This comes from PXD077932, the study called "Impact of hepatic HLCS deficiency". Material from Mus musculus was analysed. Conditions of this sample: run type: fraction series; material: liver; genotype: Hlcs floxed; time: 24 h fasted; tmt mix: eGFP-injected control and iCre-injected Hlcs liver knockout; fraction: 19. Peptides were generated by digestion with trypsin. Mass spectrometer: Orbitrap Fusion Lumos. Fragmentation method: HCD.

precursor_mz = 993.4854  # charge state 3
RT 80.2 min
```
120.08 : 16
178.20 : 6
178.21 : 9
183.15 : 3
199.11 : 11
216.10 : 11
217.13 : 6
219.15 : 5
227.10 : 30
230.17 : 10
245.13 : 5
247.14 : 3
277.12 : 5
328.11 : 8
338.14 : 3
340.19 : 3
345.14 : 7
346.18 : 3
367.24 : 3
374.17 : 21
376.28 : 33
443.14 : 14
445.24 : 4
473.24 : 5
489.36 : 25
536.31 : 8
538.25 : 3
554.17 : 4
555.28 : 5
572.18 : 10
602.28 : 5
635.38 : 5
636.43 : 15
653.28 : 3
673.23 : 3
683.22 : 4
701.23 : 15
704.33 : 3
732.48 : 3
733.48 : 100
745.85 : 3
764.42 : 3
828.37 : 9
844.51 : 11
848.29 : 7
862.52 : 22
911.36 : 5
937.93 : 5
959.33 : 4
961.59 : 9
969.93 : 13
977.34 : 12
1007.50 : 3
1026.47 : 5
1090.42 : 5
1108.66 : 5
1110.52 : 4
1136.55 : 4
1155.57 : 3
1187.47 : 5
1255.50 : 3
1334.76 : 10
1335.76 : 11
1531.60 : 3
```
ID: SQEPLPDDDEEFELPEFVEPFLK[TMT6plex]
Estimated confidence: 0.99
Modifications: a TMT 6/10/11-plex tag on K23
Theoretical neutral mass: 2977.4324 Da
Precursor error: +0.7 ppm
Matched intensity: 75%
Cleavages seen: 13 of 22
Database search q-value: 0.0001
Precursor neutral mass: 2977.434 Da
Order not fixed by the main ion series: S1-Q2, P4-L5, P6-E11, F12-E13, P15-E16
Interpreted peaks: F immonium at 120.08, int. EP-CO at 199.11, b2 at 216.10, int. PF-CO at 217.13, int. FV-CO at 219.15, int. EP at 227.10, whole tag at 230.17, int. PF at 245.13, int. FV at 247.14, int. EF at 277.12, b3-NH3 at 328.11, int. EPL at 340.19, b3 at 345.14, y4 2+ at 367.24, int. PEF at 374.17, y1 at 376.28, int. PDDD at 443.14, int. PEFV at 473.24, y2 at 489.36, b5-NH3 at 538.25, b5 at 555.28, int. PDDDE at 572.18, int. PEFVE at 602.28, y3 at 636.43, int. PLPDDD at 653.28, int. PDDDEE at 701.23, y4 at 733.48, y5-H2O at 844.51, y5 at 862.52, y6 at 961.59, y7 at 1108.66, b11 at 1255.50, y9 at 1334.76, y9 isotope at 1335.76, b13 at 1531.60